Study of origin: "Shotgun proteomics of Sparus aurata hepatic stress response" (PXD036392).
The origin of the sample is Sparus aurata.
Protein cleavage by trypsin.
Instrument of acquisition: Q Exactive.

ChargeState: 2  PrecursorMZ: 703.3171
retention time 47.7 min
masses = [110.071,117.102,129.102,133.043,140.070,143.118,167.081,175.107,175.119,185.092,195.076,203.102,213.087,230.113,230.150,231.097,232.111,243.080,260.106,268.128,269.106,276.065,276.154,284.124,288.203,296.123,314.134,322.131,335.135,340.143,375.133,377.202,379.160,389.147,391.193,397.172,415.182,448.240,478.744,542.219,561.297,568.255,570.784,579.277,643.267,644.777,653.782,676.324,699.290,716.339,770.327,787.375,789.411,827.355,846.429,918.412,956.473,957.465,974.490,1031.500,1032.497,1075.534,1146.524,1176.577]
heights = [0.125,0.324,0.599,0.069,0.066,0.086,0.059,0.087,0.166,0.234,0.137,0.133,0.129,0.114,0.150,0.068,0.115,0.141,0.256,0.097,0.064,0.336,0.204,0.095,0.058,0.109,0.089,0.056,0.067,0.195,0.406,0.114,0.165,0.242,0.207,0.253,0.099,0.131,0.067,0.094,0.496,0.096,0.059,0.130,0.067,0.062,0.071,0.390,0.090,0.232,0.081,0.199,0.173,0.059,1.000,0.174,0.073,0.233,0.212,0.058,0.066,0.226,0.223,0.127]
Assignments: 276.154 y_2 +KE; 377.202 y_3 +T; 448.240 y_4 +A; 579.277 y_5 +M; 716.339 y_6 +H; 787.375 y_7 +A; 918.412 y_8 +M; 1031.500 y_9 +L; 1146.524 y_10 +D; 653.782 y_11++ +C[Carbamidomethyl]; 260.106 b_2 +VC[Carbamidomethyl]; 375.133 b_3 +D; 827.355 b_7; 644.777 y_11-H2O++; 232.111 a_2; 340.143 internal MAH; 389.147 internal C[Carbamidomethyl]DL; 110.071 H immonium; 133.043 C(cam) immonium; 1032.497 y_9 M+1
Potential peptides:
* VC[Carbamidomethyl]DLMAHMATKE - 0.99
Mods: carbamidomethylation on C2
Molecular formula: C57H96N16O19S3
Theoretical neutral mass: 1404.6200 Da
Mass error: -0.2 ppm
Matched intensity: 29%
Protein's organism: Sparus aurata
Measured neutral mass: 1404.620 Da
Looks chimeric with: ETTTQGLDGLSER (2+), giving 175.119 y_1; 231.097 b_2; 391.193 y_3; 561.297 y_5; 676.324 y_6; 789.411 y_7; 846.429 y_8; 974.490 y_9; 1075.534 y_10; 1176.577 y_11